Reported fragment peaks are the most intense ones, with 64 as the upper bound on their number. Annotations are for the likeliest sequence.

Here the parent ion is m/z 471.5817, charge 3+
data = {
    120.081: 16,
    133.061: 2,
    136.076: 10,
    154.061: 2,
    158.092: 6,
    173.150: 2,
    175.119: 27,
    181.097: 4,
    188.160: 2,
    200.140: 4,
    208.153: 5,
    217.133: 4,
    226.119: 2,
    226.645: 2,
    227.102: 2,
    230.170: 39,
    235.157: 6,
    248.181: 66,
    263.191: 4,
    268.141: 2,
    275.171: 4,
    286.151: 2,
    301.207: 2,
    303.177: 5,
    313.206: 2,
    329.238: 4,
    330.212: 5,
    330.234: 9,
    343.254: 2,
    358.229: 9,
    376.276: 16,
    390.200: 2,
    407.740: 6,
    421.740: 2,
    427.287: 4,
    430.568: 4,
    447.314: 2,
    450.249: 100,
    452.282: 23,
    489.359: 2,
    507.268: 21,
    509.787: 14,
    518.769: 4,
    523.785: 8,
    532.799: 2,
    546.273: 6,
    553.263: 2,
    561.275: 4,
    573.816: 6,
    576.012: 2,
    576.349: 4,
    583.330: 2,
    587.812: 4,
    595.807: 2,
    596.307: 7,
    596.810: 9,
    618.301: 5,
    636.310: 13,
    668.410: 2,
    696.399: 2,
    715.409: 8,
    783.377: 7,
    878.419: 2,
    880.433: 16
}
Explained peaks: y1 at 175.119, y2 at 303.177, y3 at 450.249, y4 at 507.268, y5 at 636.310, y6 at 783.377, y7 at 880.433, y8^2 at 518.769, y1-NH3 at 158.092, y2-NH3 at 286.151, y5-H2O at 618.301, immonium F at 120.081, tag ion at 230.170
Possible peptides:
  (tmt)-M(ox)RPFEGFQR (prob. 0.99)
Modifications: a TMT 6/10/11-plex tag on the N-terminus and oxidation on M1
Monoisotopic mass: 1411.7233 Da
Cleavages seen: 8 of 8
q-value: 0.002
Organism: Homo sapiens
Observed mass: 1411.723 Da
Residues whose order the peaks leave open: none

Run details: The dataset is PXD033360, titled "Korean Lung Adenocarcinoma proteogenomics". Source species: Homo sapiens. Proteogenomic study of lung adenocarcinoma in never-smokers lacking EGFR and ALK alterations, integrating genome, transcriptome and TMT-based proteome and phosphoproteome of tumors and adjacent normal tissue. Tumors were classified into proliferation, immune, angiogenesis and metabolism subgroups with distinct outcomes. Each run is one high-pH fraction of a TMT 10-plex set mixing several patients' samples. Experimental condition: material: lung tissue; clinical group: never-smoker lung adenocarcinoma without EGFR or ALK alteration; extract: tryptic peptides, high-pH reversed-phase fraction, global proteome; fraction: 10. Protein digestion was performed with trypsin. Fragmentation: HCD; instrument: Q Exactive.